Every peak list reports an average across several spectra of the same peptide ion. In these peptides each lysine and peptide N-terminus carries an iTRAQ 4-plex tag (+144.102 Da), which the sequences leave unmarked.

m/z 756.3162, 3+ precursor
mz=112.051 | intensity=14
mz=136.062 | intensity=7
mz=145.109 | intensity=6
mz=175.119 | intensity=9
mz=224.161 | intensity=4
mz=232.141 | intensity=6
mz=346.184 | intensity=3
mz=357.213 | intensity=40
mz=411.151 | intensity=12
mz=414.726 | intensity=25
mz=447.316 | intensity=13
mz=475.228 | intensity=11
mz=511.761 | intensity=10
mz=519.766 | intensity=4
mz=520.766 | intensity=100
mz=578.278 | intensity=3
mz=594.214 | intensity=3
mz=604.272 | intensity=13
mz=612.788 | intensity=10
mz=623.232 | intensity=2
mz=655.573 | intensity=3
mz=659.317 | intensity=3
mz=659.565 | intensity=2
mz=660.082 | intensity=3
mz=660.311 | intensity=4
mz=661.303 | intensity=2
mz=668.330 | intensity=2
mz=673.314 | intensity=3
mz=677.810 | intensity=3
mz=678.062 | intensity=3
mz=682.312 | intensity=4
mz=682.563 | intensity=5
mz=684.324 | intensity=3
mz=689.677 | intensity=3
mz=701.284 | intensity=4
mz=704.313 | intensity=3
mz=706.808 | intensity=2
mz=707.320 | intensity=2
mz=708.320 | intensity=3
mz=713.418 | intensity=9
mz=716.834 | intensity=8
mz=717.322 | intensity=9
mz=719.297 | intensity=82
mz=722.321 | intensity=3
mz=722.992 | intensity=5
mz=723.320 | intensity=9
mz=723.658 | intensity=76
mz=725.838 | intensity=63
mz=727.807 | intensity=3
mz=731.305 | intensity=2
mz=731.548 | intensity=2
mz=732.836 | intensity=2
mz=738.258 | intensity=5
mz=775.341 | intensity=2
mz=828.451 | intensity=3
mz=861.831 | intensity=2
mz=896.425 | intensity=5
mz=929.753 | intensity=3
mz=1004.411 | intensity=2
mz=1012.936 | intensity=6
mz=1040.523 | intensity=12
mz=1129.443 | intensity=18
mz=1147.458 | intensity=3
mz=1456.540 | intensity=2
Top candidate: SNEEDPES[+79.9663]DPDDHEKR
Estimated confidence: 99%
Other possibilities: -
Modifications: phosphorylation on S8; Theoretical neutral mass: 2265.9267 Da; Source protein: Intron Large complex component GCFC2 (Gcfc2, Q8BKT3); Protein positions: 162-177; Organism: Mus musculus
Explained peaks: 175.119: y1; 447.316: y2; 224.161: y2++; 713.418: y4; 357.213: y4++; 828.451: y5; 414.726: y5++; 1040.523: y7; 520.766: y7++; 578.278: y8++; 232.141: b1; 346.184: b2; 475.228: b3; 604.272: b4; 719.297: b5; 511.761: y7-H2O++; 612.788: y9-H3PO4++; 725.838: y11-H3PO4++; 701.284: b5-H2O; 1129.443: b9-H3PO4; 1456.540: b12-H3PO4; 861.831: b14-H3PO4++; 723.658: prec-H3PO4+++; 594.214: internal-PDDHE; 145.109: whole tag

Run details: The biological material was derived from Mus musculus. Fragmentation = HCD.